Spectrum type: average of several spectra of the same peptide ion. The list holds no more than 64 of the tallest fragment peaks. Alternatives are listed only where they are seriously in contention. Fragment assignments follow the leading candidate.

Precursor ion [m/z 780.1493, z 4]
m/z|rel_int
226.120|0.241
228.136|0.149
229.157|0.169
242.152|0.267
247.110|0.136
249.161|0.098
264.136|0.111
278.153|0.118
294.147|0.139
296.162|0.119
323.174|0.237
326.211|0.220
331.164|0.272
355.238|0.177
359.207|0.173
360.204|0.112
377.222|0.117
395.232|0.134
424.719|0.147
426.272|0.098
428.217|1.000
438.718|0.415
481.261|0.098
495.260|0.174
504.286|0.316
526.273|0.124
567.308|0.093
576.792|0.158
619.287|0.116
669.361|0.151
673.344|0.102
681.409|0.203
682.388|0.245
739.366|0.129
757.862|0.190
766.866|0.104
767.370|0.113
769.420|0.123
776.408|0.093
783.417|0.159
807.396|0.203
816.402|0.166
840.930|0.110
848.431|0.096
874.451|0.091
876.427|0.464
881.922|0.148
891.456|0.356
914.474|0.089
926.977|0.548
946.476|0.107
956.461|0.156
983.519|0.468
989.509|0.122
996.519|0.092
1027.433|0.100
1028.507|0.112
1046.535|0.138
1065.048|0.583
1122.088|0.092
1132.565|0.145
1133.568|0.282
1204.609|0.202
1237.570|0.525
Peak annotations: y5 at 682.39, y11^2+ at 669.36, y13^2+ at 783.42, y14^2+ at 840.93, y15^2+ at 891.46, y16^2+ at 926.98, y17^2+ at 983.52, y18^2+ at 1065.05, b3 at 296.16, b7 at 739.37, b8 at 876.43, b8^2+ at 438.72, b9 at 989.51, b9^2+ at 495.26, b10^2+ at 576.79, b3-H2O at 278.15, a8 at 848.43
Assignment: Q[Gln->pyro-Glu]LAEKADHIYLATDLDREGEAIAWHLR, probability 90%
Bond coverage: 11 of 26
Taxon: Escherichia coli
Order not shown by the fragments: Q1-A3, E4-D7, L15-D16, R17-I22, A23-R27

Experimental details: Material from Escherichia coli was analysed. The technique used to fragment the peptides was HCD.